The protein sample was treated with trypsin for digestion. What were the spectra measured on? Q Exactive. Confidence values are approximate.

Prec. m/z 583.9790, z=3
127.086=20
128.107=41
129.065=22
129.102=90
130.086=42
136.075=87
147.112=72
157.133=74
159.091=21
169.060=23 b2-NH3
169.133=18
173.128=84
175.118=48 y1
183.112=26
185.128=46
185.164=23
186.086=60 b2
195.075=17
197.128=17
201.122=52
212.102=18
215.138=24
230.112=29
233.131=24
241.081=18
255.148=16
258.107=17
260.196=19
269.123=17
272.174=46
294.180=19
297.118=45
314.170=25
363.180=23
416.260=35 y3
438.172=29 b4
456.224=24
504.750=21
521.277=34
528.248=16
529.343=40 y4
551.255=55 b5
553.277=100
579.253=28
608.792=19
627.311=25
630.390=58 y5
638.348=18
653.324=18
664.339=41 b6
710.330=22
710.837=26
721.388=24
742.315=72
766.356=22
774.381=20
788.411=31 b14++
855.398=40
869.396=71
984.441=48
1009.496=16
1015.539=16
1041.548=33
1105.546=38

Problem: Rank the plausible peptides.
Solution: ANHDIIVDNQTIQLR
Certainty: 99%

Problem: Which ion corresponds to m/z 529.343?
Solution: The ion observed at m/z 529.343 is y4. It represents the last 4 residues (IQLR), charge 1+.

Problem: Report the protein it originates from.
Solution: Poly [ADP-ribose] polymerase (LOC115581324, A0A671UDR1), residues 70 to 84.